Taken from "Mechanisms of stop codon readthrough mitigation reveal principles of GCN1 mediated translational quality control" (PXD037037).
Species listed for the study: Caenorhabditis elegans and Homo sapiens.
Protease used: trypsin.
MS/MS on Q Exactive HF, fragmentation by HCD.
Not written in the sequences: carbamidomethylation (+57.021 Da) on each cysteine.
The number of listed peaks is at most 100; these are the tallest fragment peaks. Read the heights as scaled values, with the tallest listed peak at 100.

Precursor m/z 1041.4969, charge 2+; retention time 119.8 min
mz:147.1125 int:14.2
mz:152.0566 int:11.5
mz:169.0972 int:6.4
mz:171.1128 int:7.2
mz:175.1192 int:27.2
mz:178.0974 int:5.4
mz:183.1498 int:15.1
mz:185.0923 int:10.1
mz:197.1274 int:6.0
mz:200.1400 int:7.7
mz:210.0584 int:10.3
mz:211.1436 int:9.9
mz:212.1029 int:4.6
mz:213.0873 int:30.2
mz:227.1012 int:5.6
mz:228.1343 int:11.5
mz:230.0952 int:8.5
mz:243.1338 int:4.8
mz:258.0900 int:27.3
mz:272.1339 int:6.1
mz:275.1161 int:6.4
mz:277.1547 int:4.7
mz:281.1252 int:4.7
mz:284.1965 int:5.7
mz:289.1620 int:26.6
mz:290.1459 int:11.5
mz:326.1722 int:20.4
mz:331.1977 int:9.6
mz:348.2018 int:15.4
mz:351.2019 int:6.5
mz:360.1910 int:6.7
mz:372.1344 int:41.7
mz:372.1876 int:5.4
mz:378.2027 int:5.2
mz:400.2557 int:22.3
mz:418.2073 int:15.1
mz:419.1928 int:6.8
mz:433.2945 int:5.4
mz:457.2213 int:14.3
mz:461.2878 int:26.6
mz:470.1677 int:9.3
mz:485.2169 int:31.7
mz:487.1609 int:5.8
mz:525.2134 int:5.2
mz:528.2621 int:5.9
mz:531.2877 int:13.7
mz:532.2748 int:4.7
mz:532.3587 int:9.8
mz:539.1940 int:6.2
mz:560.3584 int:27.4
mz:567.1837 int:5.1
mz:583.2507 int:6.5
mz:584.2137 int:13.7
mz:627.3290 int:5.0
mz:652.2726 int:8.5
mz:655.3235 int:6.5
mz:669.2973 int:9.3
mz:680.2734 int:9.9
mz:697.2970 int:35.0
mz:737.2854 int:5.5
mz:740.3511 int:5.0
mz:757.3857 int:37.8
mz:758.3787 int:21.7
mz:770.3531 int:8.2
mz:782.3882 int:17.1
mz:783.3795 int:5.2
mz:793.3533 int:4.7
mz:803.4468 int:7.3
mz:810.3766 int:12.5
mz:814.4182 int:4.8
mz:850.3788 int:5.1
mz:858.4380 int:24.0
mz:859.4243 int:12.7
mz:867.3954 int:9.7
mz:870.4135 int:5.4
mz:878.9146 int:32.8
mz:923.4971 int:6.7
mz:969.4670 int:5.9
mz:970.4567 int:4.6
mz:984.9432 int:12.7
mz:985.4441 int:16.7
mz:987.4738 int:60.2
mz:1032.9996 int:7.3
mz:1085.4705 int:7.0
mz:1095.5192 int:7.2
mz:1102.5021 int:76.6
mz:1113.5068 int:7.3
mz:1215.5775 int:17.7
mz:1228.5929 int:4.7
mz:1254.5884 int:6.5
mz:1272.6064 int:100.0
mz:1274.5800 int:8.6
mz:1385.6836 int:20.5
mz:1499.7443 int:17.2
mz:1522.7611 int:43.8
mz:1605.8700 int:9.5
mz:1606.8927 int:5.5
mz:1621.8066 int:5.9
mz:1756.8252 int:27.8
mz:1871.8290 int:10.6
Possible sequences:
#1 IPDPCNIGLN[Deamidated]ETPEIENR [very high]
PTMs: deamidation on N10 | Formula: C87H140N24O33S | Mass error: +2.7 ppm | Explained intensity: 68% | Bond coverage: 15 of 17 | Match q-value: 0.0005 | From protein: ATP synthase subunit d, mitochondrial (atp-5, Q17763) | Protein positions: 158-175 | Species: Caenorhabditis elegans | Neutral mass: 2080.979 Da
Peak labels: 1272.6064: y11, 1102.5021: y9, 987.4738: y8, 372.1344: internal PCN, 757.3857: y6, 697.2970: b6, 878.9146: y15^2, 485.2169: internal PCNI, 213.0873: internal PD, 1756.8252: y15, 258.0900: internal PC, 175.1192: y1, 289.1620: y2, 858.4380: y7, 1385.6836: y12, 326.1722: b3, 1215.5775: y10, 1499.7443: y13, 782.3882: a7, 985.4441: y17^2 M+1, 183.1498: a2, 418.2073: y3, 531.2877: y4, 584.2137: internal PDPCN, 984.9432: y17^2, 810.3766: b7, 228.1343: internal NI, 1871.8290: y16, 185.0923: internal PD-28, 680.2734: b6-17, 211.1436: b2, 867.3954: b8, 470.1677: internal PDPC, 230.0952: internal PC-28, 200.1400: internal NI-28, 1032.9996: precursor-17^2, 1095.5192: b10, 171.1128: internal IG, 1085.4705: y9-17, 1254.5884: y11-18, 655.3235: internal PCNIGL, 583.2507: b5, 272.1339: y2-17, 969.4670: y8-18, 487.1609: internal DPCN, 284.1965: internal IGL, 227.1012: internal PE, 870.4135: y15-17^2, 850.3788: b8-17, 740.3511: y6-17, 243.1338: internal EI, 793.3533: b7-17, 970.4567: y8-17